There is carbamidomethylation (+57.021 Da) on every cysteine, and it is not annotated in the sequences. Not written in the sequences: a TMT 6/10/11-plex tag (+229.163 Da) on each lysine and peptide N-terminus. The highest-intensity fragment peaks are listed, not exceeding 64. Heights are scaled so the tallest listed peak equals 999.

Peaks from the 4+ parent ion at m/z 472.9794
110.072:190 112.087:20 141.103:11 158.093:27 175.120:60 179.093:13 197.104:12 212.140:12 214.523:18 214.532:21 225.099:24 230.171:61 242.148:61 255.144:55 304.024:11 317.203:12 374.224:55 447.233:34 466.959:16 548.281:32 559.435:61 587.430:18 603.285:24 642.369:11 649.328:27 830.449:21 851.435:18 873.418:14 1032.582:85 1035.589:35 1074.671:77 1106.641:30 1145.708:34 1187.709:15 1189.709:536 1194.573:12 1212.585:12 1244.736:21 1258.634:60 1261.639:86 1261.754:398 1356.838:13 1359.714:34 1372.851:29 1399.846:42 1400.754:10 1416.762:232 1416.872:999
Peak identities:
110.072  imm(H)
112.087  imm(R-17)
158.093  y1-17
175.120  y1
230.171  intact tag
317.203  b1
374.224  b2
447.233  y4
548.281  y5
649.328  y6
873.418  y8
Candidate peptides: {"SGHSGSHHSHTTSQGR": 0.90}
Modifications: only the fixed ones
Elemental formula: C72[13C]4H118N29[15N]O27
Monoisotopic mass: 1887.8887 Da
From protein: Filaggrin (FLG, P20930)
Measured neutral mass: 1887.888 Da

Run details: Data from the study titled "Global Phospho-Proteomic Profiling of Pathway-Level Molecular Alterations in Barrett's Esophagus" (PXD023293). Derived from Homo sapiens. Sample details: material: esophageal biopsy; multiplexed: Barrett's esophagus, paired adjacent normal and non-Barrett's control biopsies. Protein digestion was performed with trypsin. Tandem mass spectra were obtained on Q Exactive HF-X. The software merged each recognised isotope cluster into one peak at charge 1.